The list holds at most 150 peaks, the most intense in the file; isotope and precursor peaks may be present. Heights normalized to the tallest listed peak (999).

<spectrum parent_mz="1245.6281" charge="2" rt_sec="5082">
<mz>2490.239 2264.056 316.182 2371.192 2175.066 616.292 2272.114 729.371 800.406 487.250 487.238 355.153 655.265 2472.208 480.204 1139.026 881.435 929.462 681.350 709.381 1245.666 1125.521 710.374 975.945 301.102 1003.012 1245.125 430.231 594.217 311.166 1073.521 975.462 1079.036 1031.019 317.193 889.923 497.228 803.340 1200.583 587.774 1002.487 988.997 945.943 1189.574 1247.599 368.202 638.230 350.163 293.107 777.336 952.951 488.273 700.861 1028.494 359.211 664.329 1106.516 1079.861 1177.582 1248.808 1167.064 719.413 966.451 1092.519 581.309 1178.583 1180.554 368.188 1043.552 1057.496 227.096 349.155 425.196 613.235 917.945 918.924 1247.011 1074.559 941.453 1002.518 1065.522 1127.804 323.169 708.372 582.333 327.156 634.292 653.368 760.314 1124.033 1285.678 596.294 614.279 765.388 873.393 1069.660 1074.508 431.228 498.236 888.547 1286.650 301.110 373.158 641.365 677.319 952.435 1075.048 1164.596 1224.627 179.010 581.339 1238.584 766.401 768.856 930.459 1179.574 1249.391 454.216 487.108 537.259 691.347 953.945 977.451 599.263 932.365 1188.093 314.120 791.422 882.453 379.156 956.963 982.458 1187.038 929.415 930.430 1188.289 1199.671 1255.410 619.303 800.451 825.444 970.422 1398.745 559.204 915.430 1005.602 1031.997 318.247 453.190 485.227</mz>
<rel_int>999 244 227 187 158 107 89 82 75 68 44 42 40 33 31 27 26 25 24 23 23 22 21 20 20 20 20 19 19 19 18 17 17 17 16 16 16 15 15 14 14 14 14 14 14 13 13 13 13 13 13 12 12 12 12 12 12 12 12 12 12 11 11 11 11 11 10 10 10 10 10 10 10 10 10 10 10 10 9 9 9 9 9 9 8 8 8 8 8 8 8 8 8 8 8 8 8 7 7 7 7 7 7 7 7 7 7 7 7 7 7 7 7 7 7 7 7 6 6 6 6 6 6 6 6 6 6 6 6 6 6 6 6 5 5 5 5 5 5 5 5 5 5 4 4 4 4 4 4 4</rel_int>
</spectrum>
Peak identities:
  316.182 y3
  430.231 y4
  487.250 y5
  616.292 y6
  729.371 y7
  800.406 y8
  929.462 y9
  1092.519 y10
  2264.056 y20
  581.339 b5
  709.381 b6
  766.401 b7
  881.435 b8
  1028.494 b9
  1398.745 b12
  1002.487 b17^2
  1031.019 b18^2
  2175.066 b19
  2272.114 b20
  2371.192 b21
  599.263 y6-NH3
  1074.508 y10-H2O
  1124.033 y20-NH3^2
  1180.554 y21-NH3^2
  691.347 b12-NH3^2
  1079.036 b19-H2O^2
  1177.582 b21-NH3^2
  2490.239 prec
  655.265 PEQQGD internal
  930.459 y9+i
Peptide call: ILPEQQGDFEKLYEALEGNPVT
Probability correct: 90%
Modifications: none
Molecular formula: C112H172N26O38
Matched intensity: 66%
Neutral mass: 2489.242 Da
Cleavage: one end was not made by the enzyme
Residues the ladder does not order: P3-Q5, E10-L12

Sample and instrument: The protein sample was treated with trypsin for digestion.